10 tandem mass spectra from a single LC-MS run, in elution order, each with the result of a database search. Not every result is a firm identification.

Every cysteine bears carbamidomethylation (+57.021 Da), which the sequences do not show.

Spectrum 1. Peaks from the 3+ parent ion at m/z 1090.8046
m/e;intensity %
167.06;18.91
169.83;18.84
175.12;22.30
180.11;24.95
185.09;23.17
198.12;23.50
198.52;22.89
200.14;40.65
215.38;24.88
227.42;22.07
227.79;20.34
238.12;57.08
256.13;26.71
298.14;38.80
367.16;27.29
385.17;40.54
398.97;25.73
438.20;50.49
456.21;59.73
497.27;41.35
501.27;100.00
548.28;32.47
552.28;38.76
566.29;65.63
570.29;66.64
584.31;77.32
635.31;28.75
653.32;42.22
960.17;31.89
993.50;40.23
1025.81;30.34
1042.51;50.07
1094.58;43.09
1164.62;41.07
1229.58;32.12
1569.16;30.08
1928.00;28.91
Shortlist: unassigned

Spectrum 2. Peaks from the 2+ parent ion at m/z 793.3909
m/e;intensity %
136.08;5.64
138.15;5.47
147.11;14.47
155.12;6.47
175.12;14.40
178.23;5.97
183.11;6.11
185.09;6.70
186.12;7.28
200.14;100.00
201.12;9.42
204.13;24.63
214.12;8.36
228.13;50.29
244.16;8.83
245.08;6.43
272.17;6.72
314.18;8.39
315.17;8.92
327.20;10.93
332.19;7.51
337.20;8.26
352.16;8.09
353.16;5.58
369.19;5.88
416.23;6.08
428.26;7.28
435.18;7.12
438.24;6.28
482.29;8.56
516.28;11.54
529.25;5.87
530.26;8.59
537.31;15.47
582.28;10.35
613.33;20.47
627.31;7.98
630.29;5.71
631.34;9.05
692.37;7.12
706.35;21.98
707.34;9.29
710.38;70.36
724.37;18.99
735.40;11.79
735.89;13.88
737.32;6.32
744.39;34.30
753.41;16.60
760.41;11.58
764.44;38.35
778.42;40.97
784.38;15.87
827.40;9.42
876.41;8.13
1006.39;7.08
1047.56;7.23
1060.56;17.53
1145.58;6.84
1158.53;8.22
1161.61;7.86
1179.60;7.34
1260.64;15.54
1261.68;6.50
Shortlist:
- M[+15.9949]HRLRGCCARPR: 60%
Fragment ions: y1 175.12 | y2 272.17 | y4-17 482.29 | b5-18 692.37 | b11^2 706.35 | b5 710.38 | prec-18^2 784.38 | y7 876.41 | y9 1145.58 | b9 1158.53

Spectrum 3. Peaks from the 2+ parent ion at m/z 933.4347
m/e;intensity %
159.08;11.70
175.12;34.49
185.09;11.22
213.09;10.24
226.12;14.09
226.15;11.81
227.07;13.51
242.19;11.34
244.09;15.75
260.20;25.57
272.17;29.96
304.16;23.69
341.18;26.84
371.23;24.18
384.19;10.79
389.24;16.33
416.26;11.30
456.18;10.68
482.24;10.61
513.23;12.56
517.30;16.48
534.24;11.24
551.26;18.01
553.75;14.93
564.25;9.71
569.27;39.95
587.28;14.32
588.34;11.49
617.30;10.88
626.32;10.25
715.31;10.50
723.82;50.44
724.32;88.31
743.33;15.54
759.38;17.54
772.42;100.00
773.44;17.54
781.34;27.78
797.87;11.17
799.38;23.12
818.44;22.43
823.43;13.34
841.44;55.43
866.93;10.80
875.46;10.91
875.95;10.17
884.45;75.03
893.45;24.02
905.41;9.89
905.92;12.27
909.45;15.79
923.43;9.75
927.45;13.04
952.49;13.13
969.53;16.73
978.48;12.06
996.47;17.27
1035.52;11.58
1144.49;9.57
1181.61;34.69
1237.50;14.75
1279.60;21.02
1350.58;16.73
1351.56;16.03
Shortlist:
- LGTGGGGSPDKS[+79.9663]PSAQELK: 98%
Fragment ions: internal-GT 159.08 | internal-SP 185.09 | internal-PD 213.09 | y2-18 242.19 | y2 260.20 | internal-PDK 341.18 | y3-18 371.23 | internal-PSAQ 384.19 | y3 389.24 | b7-18 482.24 | internal-PSAQE 513.23 | y4 517.30 | b8-18 569.27 | b8 587.28 | y5 588.34 | y7 772.42 | b10-18 781.34 | y16^2 797.87 | y8-98 841.44 | prec-98^2 884.45 | b11-18 909.45 | b11 927.45 | y9-98 969.53 | b12-98 996.47 | y11-98 1181.61 | y11 1279.60

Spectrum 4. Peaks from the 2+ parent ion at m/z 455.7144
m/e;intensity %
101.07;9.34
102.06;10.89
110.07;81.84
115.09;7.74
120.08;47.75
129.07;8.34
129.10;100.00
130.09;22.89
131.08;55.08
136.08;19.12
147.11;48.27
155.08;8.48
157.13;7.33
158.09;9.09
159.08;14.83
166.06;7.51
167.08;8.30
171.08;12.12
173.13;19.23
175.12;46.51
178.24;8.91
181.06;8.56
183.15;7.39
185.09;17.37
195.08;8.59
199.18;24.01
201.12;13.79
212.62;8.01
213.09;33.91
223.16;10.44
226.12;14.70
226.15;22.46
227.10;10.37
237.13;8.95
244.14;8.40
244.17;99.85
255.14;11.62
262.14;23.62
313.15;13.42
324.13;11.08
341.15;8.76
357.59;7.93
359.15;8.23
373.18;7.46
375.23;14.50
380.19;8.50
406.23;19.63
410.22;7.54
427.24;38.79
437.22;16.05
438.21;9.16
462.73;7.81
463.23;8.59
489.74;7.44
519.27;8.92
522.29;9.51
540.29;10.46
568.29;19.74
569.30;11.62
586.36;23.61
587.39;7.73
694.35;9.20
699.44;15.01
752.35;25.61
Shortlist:
- SADDFIDK: 80%
Fragment ions: Imm-F 120.08 | y1-18 129.10 | y1-17 130.09 | a2 131.08 | y1 147.11 | b2 159.08 | y2 262.14 | y3 375.23 | y4 522.29 | y6 752.35

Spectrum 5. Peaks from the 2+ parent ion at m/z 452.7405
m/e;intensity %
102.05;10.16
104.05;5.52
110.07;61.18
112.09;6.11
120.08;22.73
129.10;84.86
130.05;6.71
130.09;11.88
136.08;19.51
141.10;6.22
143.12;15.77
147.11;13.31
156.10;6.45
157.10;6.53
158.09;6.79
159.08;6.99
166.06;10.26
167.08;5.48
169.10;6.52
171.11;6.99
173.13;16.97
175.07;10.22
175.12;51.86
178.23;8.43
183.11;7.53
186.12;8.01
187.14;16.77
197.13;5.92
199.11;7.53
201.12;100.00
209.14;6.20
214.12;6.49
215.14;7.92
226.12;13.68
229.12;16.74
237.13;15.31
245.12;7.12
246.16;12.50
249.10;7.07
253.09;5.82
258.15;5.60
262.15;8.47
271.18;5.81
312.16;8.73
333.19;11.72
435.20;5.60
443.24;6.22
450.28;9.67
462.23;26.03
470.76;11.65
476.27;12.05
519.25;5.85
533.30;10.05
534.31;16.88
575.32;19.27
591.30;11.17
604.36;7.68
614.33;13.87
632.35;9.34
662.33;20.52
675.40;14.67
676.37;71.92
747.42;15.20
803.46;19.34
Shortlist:
- DITLEASR: 98%
Fragment ions: Imm-E 102.05 | Imm-R-17 112.09 | y1-17 158.09 | y1 175.12 | a2 201.12 | b2 229.12 | y2-17 245.12 | y2 262.15 | b3-18 312.16 | y3 333.19 | y4 462.23 | y5 575.32 | y6 676.37

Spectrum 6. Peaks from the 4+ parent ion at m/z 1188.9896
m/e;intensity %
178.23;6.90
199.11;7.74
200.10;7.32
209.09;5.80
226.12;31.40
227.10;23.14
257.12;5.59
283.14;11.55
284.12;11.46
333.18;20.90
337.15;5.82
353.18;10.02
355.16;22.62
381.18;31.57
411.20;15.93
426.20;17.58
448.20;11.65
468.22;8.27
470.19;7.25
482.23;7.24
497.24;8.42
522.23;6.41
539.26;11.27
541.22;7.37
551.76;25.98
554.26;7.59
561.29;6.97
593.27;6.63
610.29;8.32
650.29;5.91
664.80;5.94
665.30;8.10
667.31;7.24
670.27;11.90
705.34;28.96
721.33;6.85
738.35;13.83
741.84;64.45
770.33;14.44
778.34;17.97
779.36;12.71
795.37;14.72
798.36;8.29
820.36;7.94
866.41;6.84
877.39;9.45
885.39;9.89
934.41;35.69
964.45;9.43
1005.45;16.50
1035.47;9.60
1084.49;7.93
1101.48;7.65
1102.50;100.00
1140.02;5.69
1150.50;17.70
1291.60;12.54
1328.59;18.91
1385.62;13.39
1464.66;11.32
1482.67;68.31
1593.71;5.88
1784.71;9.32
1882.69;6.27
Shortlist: no confident match

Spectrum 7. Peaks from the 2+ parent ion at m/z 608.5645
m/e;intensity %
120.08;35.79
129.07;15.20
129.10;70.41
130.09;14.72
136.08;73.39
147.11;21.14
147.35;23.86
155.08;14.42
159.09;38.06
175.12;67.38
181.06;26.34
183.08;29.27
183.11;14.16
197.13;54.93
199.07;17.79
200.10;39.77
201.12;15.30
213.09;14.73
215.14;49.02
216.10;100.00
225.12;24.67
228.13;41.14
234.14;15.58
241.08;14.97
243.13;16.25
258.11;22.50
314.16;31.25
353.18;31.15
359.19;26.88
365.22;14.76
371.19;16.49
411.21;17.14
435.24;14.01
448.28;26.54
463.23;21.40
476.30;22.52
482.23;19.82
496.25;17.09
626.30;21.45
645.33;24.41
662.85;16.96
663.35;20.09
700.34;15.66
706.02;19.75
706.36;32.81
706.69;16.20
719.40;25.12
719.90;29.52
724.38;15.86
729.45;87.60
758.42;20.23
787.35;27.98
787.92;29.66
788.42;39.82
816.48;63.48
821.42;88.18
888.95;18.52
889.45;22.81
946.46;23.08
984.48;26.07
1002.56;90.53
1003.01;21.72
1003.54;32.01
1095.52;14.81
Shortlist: no peptide assigned
Part of the spectrum fits: ELQELVQYPVEHPDK/3 at m/z 608.64, with y1 147.11 | b2 243.13 | y3 359.19 | b3 371.19 | y4 496.25 | y7 821.42 | y8 984.48

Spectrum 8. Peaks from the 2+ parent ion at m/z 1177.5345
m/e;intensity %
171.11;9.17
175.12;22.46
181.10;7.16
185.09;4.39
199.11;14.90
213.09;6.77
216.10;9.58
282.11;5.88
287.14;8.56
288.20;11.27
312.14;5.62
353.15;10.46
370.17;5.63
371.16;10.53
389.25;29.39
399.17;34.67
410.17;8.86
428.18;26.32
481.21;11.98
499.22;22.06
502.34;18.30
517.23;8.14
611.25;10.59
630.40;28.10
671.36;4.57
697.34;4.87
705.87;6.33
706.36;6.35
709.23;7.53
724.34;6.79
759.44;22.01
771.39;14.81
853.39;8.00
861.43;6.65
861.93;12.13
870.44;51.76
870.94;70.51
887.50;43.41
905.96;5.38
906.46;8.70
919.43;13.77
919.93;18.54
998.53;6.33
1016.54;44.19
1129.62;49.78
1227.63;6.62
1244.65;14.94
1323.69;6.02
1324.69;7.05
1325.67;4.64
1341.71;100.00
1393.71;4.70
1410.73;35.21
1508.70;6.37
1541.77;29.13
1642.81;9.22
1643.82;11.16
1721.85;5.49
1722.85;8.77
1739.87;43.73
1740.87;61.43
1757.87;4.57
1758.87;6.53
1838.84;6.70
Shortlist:
- ETTGGAPTMS[+79.9663]PDLEQEQLTIR: 99%
Fragment ions: internal-PT-28 171.11 | y1 175.12 | internal-PT-18 181.10 | internal-PT 199.11 | b2-18 213.09 | internal-TGG 216.10 | internal-TGGA 287.14 | y2 288.20 | b4-18 371.16 | y3 389.25 | b5-18 428.18 | b6-18 499.22 | y4 502.34 | b6 517.23 | y5 630.40 | y11^2 671.36 | y12-98^2 705.87 | y12-98^2 13C 706.36 | internal-PTMS[+79.9663]PD 709.23 | y6 759.44 | y13-98^2 771.39 | y15-98^2 870.44 | y15-98^2 13C 870.94 | y7 887.50 | y16-98^2 905.96 | y16-98^2 13C 906.46 | y15^2 919.43 | y15^2 13C 919.93 | y8-18 998.53 | y8 1016.54 | y9 1129.62 | y10-17 1227.63 | y10 1244.65 | y11-18 1323.69 | y11-17 1324.69 | y11 1341.71 | y12-98 1410.73 | y12 1508.70 | y13-98 1541.77 | y14-98 1642.81 | y14-98 13C 1643.82 | y15-98 1739.87 | y15-98 13C 1740.87

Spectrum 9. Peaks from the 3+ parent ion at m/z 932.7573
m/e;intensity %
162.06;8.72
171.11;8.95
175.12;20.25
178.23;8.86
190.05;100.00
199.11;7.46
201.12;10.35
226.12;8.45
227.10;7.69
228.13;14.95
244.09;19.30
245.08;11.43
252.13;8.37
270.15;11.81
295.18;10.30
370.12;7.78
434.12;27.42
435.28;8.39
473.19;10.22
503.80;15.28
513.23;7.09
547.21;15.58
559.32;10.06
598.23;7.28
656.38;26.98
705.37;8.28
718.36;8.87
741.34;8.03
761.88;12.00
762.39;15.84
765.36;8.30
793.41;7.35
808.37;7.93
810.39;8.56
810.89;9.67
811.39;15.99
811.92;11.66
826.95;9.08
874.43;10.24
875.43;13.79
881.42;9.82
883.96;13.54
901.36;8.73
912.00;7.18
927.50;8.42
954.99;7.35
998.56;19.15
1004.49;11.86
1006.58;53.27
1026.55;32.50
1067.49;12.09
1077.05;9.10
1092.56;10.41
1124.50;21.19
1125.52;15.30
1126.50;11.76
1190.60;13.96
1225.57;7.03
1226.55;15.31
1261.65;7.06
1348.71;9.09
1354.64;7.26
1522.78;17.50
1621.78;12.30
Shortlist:
- [+42.0106]-M[+15.9949]EDIDQSSLVSSSADS[+79.9663]PPRPPPAFK: 90%
- [+42.0106]-M[+15.9949]EDIDQSSLVSSS[+79.9663]ADSPPRPPPAFK: 5%
Fragment ions for the leading candidate: a1 162.06 | b1 190.05 | internal-SL 201.12 | internal-DQ 244.09 | internal-ED 245.08 | b3-64 370.12 | b3 434.12 | internal-EDID 473.19 | y9^2 503.80 | b4 547.21 | y5 559.32 | y6 656.38 | y15-98^2 761.88 | y15^2 810.89 | y15^2 13C 811.39 | y19-98^2 954.99 | y9 1006.58 | y21^2 1125.52 | y23-98^2 1190.60 | y13-98 1348.71 | y15-98 1522.78

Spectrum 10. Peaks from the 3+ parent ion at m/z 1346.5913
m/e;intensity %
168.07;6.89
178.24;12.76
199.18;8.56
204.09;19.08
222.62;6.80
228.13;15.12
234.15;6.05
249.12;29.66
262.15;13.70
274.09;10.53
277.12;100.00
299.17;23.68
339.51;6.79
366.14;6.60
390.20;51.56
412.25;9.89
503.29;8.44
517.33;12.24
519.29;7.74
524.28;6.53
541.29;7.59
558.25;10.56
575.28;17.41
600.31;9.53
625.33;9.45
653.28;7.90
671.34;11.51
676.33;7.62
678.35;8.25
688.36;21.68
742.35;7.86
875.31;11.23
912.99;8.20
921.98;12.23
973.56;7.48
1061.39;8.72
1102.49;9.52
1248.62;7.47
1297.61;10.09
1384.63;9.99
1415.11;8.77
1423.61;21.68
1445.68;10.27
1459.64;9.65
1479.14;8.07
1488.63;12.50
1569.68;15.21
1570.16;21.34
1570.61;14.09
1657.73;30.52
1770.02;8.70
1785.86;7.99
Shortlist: unidentified

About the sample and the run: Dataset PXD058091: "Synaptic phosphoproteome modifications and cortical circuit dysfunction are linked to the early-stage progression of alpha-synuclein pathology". This one is from Mus musculus. Experimental condition: strain: C57; material: sensorimotor cortex homogenate; treatment: alpha-synuclein preformed fibrils; time: 3 months post-injection; extract: phosphopeptide enrichment (PolyMAC). Digestion of the proteins employed trypsin. Fragmentation was carried out by HCD, with Orbitrap Fusion Lumos as the instrument.